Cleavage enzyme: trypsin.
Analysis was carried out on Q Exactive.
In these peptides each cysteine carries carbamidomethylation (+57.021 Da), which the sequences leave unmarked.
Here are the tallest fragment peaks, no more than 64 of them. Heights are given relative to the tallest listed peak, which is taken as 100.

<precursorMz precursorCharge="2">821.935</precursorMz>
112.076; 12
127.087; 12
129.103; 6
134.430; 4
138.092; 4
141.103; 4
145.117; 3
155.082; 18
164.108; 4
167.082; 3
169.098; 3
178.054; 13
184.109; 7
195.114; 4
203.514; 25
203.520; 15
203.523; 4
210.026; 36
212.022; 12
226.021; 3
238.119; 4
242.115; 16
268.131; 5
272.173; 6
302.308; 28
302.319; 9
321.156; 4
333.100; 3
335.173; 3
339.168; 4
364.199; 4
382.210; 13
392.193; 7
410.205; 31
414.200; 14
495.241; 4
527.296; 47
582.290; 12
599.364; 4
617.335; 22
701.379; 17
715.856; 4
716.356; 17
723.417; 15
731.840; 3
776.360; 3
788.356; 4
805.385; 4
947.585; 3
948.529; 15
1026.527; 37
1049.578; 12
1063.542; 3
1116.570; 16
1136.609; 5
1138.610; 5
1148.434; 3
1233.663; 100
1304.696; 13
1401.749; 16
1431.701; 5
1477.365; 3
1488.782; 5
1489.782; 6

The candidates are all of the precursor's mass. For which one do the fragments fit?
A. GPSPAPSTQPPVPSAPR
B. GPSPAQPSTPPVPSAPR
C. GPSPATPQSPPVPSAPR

Chosen: A (GPSPAPSTQPPVPSAPR). Count of matched b and y ions: 17 for A, 14 for B and 14 for C.

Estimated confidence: almost certain
Peak labels: [(272.173, "y(2)+ +PR"), (527.296, "y(5)+ +PSA"), (723.417, "y(7)+ +PV"), (948.529, "y(9)+ +QP"), (1049.578, "y(10)+ +T"), (1136.609, "y(11)+ +S"), (1233.663, "y(12)+ +P"), (617.335, "y(12)++"), (1304.696, "y(13)+ +A"), (1401.749, "y(14)+ +P"), (701.379, "y(14)++"), (1488.782, "y(15)+ +S"), (155.082, "b(2)+ +GP"), (242.115, "b(3)+ +S"), (339.168, "b(4)+ +P"), (410.205, "b(5)+ +A"), (1116.570, "b(12)+"), (321.156, "b(4)-H2O+"), (392.193, "b(5)-H2O+"), (805.385, "b(9)-H2O+"), (127.087, "a(2)+"), (382.210, "a(5)+"), (141.103, "internal-PA-CO"), (169.098, "internal-PA"), (195.114, "internal-PP"), (414.200, "internal-PSTQ"), (582.290, "internal-PAPSTQ"), (1489.782, "y(15)+ iso1")]